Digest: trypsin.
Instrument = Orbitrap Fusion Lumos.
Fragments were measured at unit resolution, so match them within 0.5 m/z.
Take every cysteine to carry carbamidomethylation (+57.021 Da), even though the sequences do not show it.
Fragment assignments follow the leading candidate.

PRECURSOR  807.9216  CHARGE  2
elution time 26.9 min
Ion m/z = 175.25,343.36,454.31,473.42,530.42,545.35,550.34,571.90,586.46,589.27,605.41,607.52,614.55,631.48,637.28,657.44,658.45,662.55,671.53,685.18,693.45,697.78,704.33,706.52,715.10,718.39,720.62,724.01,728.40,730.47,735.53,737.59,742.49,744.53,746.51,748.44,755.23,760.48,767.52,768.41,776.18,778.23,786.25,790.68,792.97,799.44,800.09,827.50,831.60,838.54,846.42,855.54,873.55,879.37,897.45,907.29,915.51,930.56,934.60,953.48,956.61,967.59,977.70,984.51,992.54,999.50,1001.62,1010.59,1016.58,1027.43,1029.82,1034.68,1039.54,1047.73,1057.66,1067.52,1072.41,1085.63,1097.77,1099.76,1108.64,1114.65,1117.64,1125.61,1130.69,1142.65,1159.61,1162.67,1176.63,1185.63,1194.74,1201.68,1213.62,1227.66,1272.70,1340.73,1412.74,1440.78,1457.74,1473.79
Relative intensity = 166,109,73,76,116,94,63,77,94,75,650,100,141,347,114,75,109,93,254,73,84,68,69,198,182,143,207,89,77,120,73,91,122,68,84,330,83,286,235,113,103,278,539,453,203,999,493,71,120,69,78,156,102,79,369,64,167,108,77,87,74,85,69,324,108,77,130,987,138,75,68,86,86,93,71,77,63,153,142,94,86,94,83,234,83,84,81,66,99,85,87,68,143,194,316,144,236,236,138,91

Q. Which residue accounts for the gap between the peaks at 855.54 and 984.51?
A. Difference 128.97, in line with glutamate (E) (residue mass 129.04).

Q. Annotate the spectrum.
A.
ion	m/z
y1	175.25
b3	343.36
y5	530.42
b10^2	571.90
b5	605.41
b11^2	607.52
y6	631.48
b12^2	671.53
y12^2	715.10
b6	718.39
y7-18	742.49
y7	760.48
a7	827.50
b7-17	838.54
b7	855.54
y8-18	879.37
y8	897.45
a8	956.61
b8-17	967.59
b8	984.51
y9-18	992.54
y9	1010.59
a9	1057.66
b9-18	1067.52
b9	1085.63
y10-17	1108.64
a10	1114.65
y10	1125.61
b10	1142.65
a11	1185.63
b11	1213.62
y11	1272.70
a13	1412.74
b13	1440.78

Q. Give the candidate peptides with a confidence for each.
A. SVRFDLHETGAQVR
Est. probability: 99%
Other candidates: none

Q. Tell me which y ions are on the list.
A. y1, y5, y6, y7, y8, y9, y10, y11 and y12.

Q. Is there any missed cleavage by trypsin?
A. 1 missed: after R3.